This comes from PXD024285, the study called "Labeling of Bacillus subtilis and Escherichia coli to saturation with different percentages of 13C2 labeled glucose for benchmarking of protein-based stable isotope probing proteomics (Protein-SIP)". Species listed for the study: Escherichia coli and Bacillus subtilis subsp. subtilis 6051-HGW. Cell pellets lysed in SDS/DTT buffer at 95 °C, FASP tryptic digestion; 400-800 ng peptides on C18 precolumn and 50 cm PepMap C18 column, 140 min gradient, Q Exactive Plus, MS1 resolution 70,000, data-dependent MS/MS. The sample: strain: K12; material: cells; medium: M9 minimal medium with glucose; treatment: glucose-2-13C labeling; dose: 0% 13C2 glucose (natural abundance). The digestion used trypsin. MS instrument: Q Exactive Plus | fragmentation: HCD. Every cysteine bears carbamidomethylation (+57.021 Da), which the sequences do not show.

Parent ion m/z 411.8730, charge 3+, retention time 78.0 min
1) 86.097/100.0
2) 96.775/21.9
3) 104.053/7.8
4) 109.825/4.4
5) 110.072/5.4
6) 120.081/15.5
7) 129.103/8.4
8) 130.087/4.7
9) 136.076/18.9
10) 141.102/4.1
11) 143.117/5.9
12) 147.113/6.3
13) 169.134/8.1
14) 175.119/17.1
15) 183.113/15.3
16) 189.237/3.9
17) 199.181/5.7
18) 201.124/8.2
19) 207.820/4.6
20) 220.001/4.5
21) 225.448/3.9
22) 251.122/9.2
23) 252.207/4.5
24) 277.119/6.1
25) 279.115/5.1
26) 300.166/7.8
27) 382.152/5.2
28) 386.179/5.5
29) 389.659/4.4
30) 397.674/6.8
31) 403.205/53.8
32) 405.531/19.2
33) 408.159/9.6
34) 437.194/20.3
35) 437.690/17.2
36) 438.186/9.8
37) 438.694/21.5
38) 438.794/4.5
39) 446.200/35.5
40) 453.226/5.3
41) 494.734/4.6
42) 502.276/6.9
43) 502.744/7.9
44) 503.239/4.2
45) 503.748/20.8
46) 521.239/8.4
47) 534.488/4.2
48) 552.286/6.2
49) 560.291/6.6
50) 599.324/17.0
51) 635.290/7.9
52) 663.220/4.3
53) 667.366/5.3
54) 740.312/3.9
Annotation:
86.10,L/I immonium
403.21,y3+
175.12,y1+
599.32,y5+
120.08,F immonium
408.16,b3+
251.12,a2+
521.24,b4+
635.29,b5+
104.05,M immonium
300.17,y5++
502.28,y4+
277.12,internal FE
386.18,y3-NH3+
279.12,b2+
503.24,b4-H2O+
Candidate: MFEINPVNNR
P(correct): 0.99
Modified residues: none; Monoisotopic mass: 1232.5972 Da; Share of listed intensity explained: 44%; Backbone bonds with an ion: 7 of 9; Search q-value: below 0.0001; Organism: Escherichia coli; Residues the ladder does not order: M1-F2